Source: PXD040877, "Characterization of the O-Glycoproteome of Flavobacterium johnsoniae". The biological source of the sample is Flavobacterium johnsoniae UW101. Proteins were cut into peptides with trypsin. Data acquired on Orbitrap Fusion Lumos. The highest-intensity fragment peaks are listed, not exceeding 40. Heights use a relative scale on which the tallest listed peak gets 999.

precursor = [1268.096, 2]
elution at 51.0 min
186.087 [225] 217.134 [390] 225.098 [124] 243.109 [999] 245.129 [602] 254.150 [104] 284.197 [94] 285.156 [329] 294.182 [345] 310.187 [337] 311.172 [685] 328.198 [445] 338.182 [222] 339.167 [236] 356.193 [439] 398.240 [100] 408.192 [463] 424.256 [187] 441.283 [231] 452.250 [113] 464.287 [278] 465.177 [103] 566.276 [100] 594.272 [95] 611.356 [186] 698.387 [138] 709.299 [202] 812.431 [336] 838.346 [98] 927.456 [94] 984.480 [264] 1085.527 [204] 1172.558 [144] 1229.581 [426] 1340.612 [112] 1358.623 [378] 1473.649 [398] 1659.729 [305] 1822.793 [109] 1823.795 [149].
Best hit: ANGLLPFYWDEGSTGDNSFGIFK
Assignment confidence: secure, 99%
PTMs: none | Elemental formula: C118H163N27O36 | Monoisotopic mass: 2534.1754 Da | Bonds covered: 17 of 22 | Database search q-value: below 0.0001 | From protein: Candidate endoglucanase or xyloglucanase Glycoside hydrolase family 5 (Fjoh_0774, A5FLW7) | Position in protein: 460-482 | Species: Flavobacterium johnsoniae | Measured neutral mass: 2534.177 Da | Residues the ladder does not order: A1-N2, L5-F7, G20-I21, F22-K23
Fragment assignments: {"b2+": 186.087, "int PF-CO": 217.134, "b3-H2O+": 225.098, "b3+": 243.109, "int PF": 245.129, "int GLL": 284.197, "int NGL": 285.156, "y2+": 294.182, "a4+": 328.198, "b4-H2O+": 338.182, "b4-NH3+": 339.167, "b4+": 356.193, "int NGLL": 398.240, "int PFY": 408.192, "b5-NH3+": 452.250, "y4+": 464.287, "int YWD": 465.177, "int PFYW": 594.272, "y5+": 611.356, "y6+": 698.387, "int PFYWD": 709.299, "y7+": 812.431, "int PFYWDE": 838.346, "y8+": 927.456, "y9+": 984.480, "y10+": 1085.527, "y11+": 1172.558, "y12+": 1229.581, "y13-H2O+": 1340.612, "y13+": 1358.623, "y14+": 1473.649, "y15+": 1659.729, "y16+": 1822.793, "y16+ isotope": 1823.795}